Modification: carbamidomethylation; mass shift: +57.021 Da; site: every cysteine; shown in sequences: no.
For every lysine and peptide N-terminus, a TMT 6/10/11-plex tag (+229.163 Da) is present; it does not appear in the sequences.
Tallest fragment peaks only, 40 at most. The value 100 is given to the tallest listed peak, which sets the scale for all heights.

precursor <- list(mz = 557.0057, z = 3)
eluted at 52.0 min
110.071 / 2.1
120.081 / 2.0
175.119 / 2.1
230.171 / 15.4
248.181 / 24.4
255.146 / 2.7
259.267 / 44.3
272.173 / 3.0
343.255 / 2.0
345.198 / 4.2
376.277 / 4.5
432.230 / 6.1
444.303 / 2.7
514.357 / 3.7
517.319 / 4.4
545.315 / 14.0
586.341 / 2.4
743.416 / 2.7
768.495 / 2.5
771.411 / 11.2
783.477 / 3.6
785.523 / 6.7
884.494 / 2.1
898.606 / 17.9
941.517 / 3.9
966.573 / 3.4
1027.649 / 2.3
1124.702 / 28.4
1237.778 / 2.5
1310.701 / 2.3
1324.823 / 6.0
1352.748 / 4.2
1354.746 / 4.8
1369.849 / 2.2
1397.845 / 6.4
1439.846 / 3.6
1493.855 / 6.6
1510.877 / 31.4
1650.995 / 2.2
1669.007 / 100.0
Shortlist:
* DSLPELGVKPR (almost certain)
Modified residues: only the fixed ones
Mass error: -1.4 ppm
Intensity explained: 63%
Bonds covered: 9 of 10
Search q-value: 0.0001
Protein's organism: Bacillus subtilis
Neutral mass: 1667.995 Da
Ions assigned: {"175.12": "y1+", "272.17": "y2+", "785.52": "y5+", "898.61": "y6+", "1027.65": "y7+", "1124.70": "y8+", "1237.78": "y9+", "1324.82": "y10+", "345.20": "b1+", "432.23": "b2+", "545.32": "b3+", "771.41": "b5+", "884.49": "b6+", "941.52": "b7+", "1397.85": "b9+", "255.15": "y2-NH3+", "768.50": "y5-NH3+", "517.32": "a3+", "743.42": "a5+", "1369.85": "a9+", "1669.01": "parent+", "514.36": "GVK internal", "230.17": "whole tag"}

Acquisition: Source organism: Bacillus subtilis PY79. Sample details: strain: PY79; material: mature spores; extract: high pH reversed-phase peptide fraction; fraction: 5. Digestion enzyme: trypsin. Recorded on Orbitrap Fusion.